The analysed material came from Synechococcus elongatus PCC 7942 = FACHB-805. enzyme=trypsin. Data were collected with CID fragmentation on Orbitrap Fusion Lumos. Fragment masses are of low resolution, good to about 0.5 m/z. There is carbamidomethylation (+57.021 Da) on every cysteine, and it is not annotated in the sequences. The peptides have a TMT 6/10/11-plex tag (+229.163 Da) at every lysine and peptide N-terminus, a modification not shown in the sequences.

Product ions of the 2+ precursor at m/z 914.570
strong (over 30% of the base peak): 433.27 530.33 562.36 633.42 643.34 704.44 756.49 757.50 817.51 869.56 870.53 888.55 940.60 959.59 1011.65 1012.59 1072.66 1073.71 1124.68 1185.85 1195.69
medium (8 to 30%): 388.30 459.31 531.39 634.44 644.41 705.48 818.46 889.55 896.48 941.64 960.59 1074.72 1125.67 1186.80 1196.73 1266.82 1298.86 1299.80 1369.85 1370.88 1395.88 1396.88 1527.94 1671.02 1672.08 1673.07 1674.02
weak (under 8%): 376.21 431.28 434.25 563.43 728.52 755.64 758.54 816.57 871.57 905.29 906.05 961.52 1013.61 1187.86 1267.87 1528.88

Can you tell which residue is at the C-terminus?
Lysine, symbol K.

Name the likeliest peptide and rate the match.
ASAALILAALAAEGK (0.99)

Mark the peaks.
376.21 = y1, 388.30 = b2, 431.28 = a3, 433.27 = y2, 434.25 = y2 M+1, 459.31 = b3, 530.33 = b4, 531.39 = b4 M+1, 562.36 = y3, 563.43 = y3 M+1, 633.42 = y4, 634.44 = y4 M+1, 643.34 = b5, 644.41 = b5 M+1, 704.44 = y5, 705.48 = y5 M+1, 728.52 = a6, 755.64 = y14-H2O^2, 756.49 = b6, 757.50 = b6 M+1, 817.51 = y6, 818.46 = y6 M+1, 869.56 = b7, 870.53 = b7 M+1, 888.55 = y7, 889.55 = y7 M+1, 940.60 = b8, 941.64 = b8 M+1, 959.59 = y8, 960.59 = y8 M+1, 1011.65 = b9, 1012.59 = b9 M+1, 1072.66 = y9, 1073.71 = y9 M+1, 1124.68 = b10, 1125.67 = b10 M+1, 1185.85 = y10, 1186.80 = y10 M+1, 1195.69 = b11, 1196.73 = b11 M+1, 1266.82 = b12, 1267.87 = b12 M+1, 1298.86 = y11, 1299.80 = y11 M+1, 1369.85 = y12, 1370.88 = y12 M+1, 1395.88 = b13, 1396.88 = b13 M+1, 1527.94 = y14, 1528.88 = y14 M+1

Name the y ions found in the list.
y1, y2, y3, y4, y5, y6, y7, y8, y9, y10, y11, y12 and y14.

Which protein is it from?
UDP-N-acetylglucosamine 1-carboxyvinyltransferase (murA, Q31QC2), residues 348 to 362.

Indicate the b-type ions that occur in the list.
b2, b3, b4, b5, b6, b7, b8, b9, b10, b11, b12 and b13.

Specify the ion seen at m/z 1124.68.
m/z 1124.68 represents b10, namely the first 10 residues (ASAALILAAL), charge 1+.